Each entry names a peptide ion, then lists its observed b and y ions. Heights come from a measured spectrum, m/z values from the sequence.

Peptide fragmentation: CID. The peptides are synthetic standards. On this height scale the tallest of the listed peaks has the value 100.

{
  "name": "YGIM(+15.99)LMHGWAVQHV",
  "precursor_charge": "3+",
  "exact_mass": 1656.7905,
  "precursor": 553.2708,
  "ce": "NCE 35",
  "peaks": [[192.106, 1, "y3++"], [221.092, 8, "b2"], [255.145, 9, "y2"], [277.158, 1, "y5++"], [334.176, 4, "b3"], [370.198, 1, "y6++"], [383.204, 4, "y3"], [431.701, 9, "b7++"], [460.212, 8, "b8++"], [467.238, 23, "y8++"], [481.212, 18, "b4"], [482.272, 18, "y4"], [532.758, 32, "y9++"], [589.300, 18, "y10++"], [594.296, 4, "b5"], [638.304, 11, "b11++"], [662.818, 89, "y11++"], [702.334, 10, "b12++"], [719.360, 49, "y12++"], [725.336, 6, "b6"], [739.389, 10, "y6"], [747.871, 100, "y13++"], [770.863, 15, "b13++"], [796.410, 12, "y7"], [862.395, 4, "b7"], [919.416, 1, "b8"], [933.469, 2, "y8"], [1064.509, 1, "y9"], [1105.496, 1, "b9"], [1176.533, 1, "b10"], [1177.594, 2, "y10"], [1275.601, 1, "b11"], [1403.660, 1, "b12"]]
}

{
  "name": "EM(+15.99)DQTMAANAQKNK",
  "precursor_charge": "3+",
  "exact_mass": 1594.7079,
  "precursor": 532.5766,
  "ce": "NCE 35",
  "peaks": [[195.129, 7, "y3++"], [259.158, 20, "y4++"], [261.156, 1, "y2"], [277.085, 1, "b2"], [294.677, 1, "y5++"], [351.698, 3, "y6++"], [387.217, 7, "y7++"], [389.251, 7, "y3"], [392.112, 1, "b3"], [422.735, 22, "y8++"], [488.256, 29, "y9++"], [538.779, 28, "y10++"], [588.346, 1, "y5"], [602.809, 21, "y11++"], [621.218, 1, "b5"], [660.322, 100, "y12++"], [668.287, 1, "b12++"], [702.389, 1, "y6"], [725.308, 5, "b13++"], [752.259, 1, "b6"], [773.426, 1, "y7"], [823.296, 1, "b7"], [844.464, 2, "y8"], [894.333, 1, "b8"], [1319.637, 1, "y12"]]
}

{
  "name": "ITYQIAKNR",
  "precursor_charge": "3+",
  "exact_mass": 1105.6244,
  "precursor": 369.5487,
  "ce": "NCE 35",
  "peaks": [[175.119, 1, "y1"], [209.132, 1, "y3++"], [215.139, 10, "b2"], [244.651, 1, "y4++"], [289.162, 1, "y2"], [301.193, 1, "y5++"], [378.202, 1, "b3"], [417.257, 1, "y3"], [446.754, 100, "y7++"], [466.764, 1, "b8++"], [488.294, 4, "y4"], [497.277, 94, "y8++"], [506.261, 1, "b4"], [601.378, 1, "y5"], [619.345, 1, "b5"], [690.382, 1, "b6"], [729.437, 1, "y6"]]
}

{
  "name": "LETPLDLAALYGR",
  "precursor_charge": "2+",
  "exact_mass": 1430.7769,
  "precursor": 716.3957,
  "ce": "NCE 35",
  "peaks": [[232.140, 6, "y2"], [243.134, 13, "b2"], [344.182, 19, "b3"], [382.227, 1, "y7++"], [395.204, 27, "y3"], [441.234, 1, "b4"], [496.282, 1, "y9++"], [508.288, 19, "y4"], [544.809, 44, "y10++"], [554.318, 3, "b5"], [579.325, 28, "y5"], [595.332, 100, "y11++"], [650.362, 29, "y6"], [659.854, 2, "y12++"], [669.345, 6, "b6"], [763.446, 16, "y7"], [782.429, 9, "b7"], [853.467, 10, "b8"], [878.473, 18, "y8"], [924.504, 9, "b9"], [991.557, 9, "y9"], [1037.588, 13, "b10"], [1088.610, 78, "y10"], [1189.658, 26, "y11"], [1200.651, 7, "b11"], [1257.672, 1, "b12"], [1318.700, 1, "y12"]]
}

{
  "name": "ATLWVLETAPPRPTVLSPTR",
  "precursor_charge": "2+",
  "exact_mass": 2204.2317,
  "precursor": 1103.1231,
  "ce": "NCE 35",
  "peaks": [[373.219, 7, "y3"], [460.251, 10, "y4"], [472.255, 10, "b4"], [562.333, 2, "y10++"], [571.324, 10, "b5"], [573.336, 9, "y5"], [610.859, 15, "y11++"], [646.378, 19, "y12++"], [668.375, 5, "b12++"], [672.404, 9, "y6"], [684.408, 8, "b6"], [761.423, 7, "y14++"], [767.425, 4, "b14++"], [773.452, 4, "y7"], [813.451, 9, "b7"], [817.965, 6, "y15++"], [867.499, 10, "y16++"], [870.504, 52, "y8"], [873.501, 5, "b16++"], [914.498, 4, "b8"], [965.543, 3, "b18++"], [985.535, 4, "b9"], [1026.605, 2, "y9"], [1067.605, 12, "y19++"], [1082.588, 100, "b10"], [1123.658, 2, "y10"], [1179.641, 16, "b11"], [1220.711, 20, "y11"], [1291.748, 4, "y12"], [1335.742, 15, "b12"], [1392.796, 2, "y13"], [1432.795, 3, "b13"], [1521.838, 3, "y14"], [1533.842, 1, "b14"], [1632.911, 2, "b15"], [1634.922, 5, "y15"], [1733.991, 1, "y16"], [1745.995, 4, "b16"], [1833.027, 2, "b17"], [1930.080, 1, "b18"]]
}

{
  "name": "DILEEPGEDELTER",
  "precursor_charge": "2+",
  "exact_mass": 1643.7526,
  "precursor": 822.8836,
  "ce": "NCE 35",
  "peaks": [[229.118, 1, "b2"], [304.162, 1, "y2"], [342.202, 5, "b3"], [405.209, 3, "y3"], [446.206, 1, "y7++"], [471.245, 10, "b4"], [474.717, 1, "y8++"], [518.293, 2, "y4"], [523.243, 6, "y9++"], [587.765, 1, "y10++"], [600.288, 23, "b5"], [647.336, 2, "y5"], [652.286, 3, "y11++"], [697.340, 1, "b6"], [708.828, 20, "y12++"], [754.362, 1, "b7"], [762.363, 5, "y6"], [765.370, 1, "y13++"], [883.404, 3, "b8"], [891.405, 2, "y7"], [948.427, 3, "y8"], [998.431, 1, "b9"], [1045.480, 100, "y9"], [1127.474, 1, "b10"], [1174.522, 22, "y10"], [1240.558, 2, "b11"], [1303.565, 8, "y11"], [1341.606, 1, "b12"], [1416.649, 1, "y12"], [1470.648, 1, "b13"], [1529.733, 1, "y13"]]
}

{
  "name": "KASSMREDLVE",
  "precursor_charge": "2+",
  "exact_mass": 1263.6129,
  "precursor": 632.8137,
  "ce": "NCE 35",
  "peaks": [[200.139, 1, "b2"], [247.129, 3, "y2"], [253.126, 1, "b5++"], [287.171, 1, "b3"], [331.176, 1, "b6++"], [360.213, 1, "y3"], [374.203, 1, "b4"], [380.695, 1, "y6++"], [395.697, 1, "b7++"], [446.216, 1, "y7++"], [453.211, 13, "b8++"], [475.240, 1, "y4"], [505.244, 1, "b5"], [509.753, 22, "b9++"], [533.248, 1, "y9++"], [559.287, 100, "b10++"], [568.766, 6, "y10++"], [604.282, 1, "y5"], [661.345, 2, "b6"], [760.384, 3, "y6"], [790.388, 3, "b7"], [891.424, 4, "y7"], [905.415, 11, "b8"], [978.456, 4, "y8"], [1018.499, 8, "b9"], [1065.488, 16, "y9"], [1117.567, 6, "b10"], [1136.525, 19, "y10"]]
}

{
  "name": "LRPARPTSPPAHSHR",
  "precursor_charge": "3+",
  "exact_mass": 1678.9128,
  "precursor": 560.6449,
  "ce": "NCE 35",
  "peaks": [[175.119, 7, "y1"], [268.638, 1, "y4++"], [270.192, 12, "b2"], [297.695, 9, "b5++"], [304.157, 1, "y5++"], [312.178, 2, "y2"], [346.222, 1, "b6++"], [352.683, 3, "y6++"], [367.245, 1, "b3"], [396.746, 1, "b7++"], [399.210, 2, "y3"], [401.209, 17, "y7++"], [438.282, 1, "b4"], [440.262, 7, "b8++"], [444.725, 2, "y8++"], [488.788, 1, "b9++"], [536.269, 4, "y4"], [537.314, 3, "b10++"], [543.776, 6, "y10++"], [572.833, 1, "b11++"], [594.383, 3, "b5"], [607.306, 3, "y5"], [621.826, 1, "y11++"], [641.362, 9, "b12++"], [684.878, 10, "b13++"], [691.436, 3, "b6"], [704.359, 11, "y6"], [705.871, 100, "y13++"], [753.408, 57, "b14++"], [792.484, 1, "b7"], [801.411, 19, "y7"], [879.516, 1, "b8"], [888.443, 3, "y8"], [989.491, 1, "y9"], [1086.544, 8, "y10"], [1144.659, 1, "b11"]]
}

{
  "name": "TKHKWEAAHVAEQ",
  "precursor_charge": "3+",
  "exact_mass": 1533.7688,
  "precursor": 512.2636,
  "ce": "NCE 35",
  "peaks": [[147.076, 2, "y1"], [184.108, 1, "b3++"], [230.150, 7, "b2"], [248.156, 1, "b4++"], [276.119, 2, "y2"], [292.145, 1, "y5++"], [327.664, 1, "y6++"], [341.195, 2, "b5++"], [347.156, 1, "y3"], [363.182, 1, "y7++"], [367.209, 1, "b3"], [405.716, 4, "b6++"], [427.704, 1, "y8++"], [441.235, 2, "b7++"], [446.225, 2, "y4"], [476.754, 1, "b8++"], [495.304, 4, "b4"], [520.743, 1, "y9++"], [545.283, 9, "b9++"], [583.283, 1, "y5"], [584.791, 3, "y10++"], [594.817, 9, "b10++"], [630.336, 23, "b11++"], [653.320, 24, "y11++"], [681.383, 2, "b5"], [694.857, 100, "b12++"], [717.368, 1, "y12++"], [725.358, 2, "y7"], [810.426, 1, "b6"], [854.400, 1, "y8"], [881.463, 1, "b7"], [952.500, 1, "b8"], [1040.480, 1, "y9"], [1089.559, 1, "b9"], [1168.575, 1, "y10"]]
}

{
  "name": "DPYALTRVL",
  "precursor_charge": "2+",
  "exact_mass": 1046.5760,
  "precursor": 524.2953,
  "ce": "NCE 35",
  "peaks": [[213.087, 4, "b2"], [231.170, 12, "y2"], [301.205, 1, "y5++"], [336.724, 1, "y6++"], [376.150, 21, "b3"], [387.271, 17, "y3"], [409.214, 100, "b7++"], [418.255, 22, "y7++"], [447.187, 38, "b4"], [458.748, 66, "b8++"], [466.782, 7, "y8++"], [488.319, 37, "y4"], [560.271, 22, "b5"], [601.403, 60, "y5"], [661.319, 11, "b6"], [672.440, 31, "y6"], [817.420, 36, "b7"], [835.504, 10, "y7"], [916.489, 28, "b8"]]
}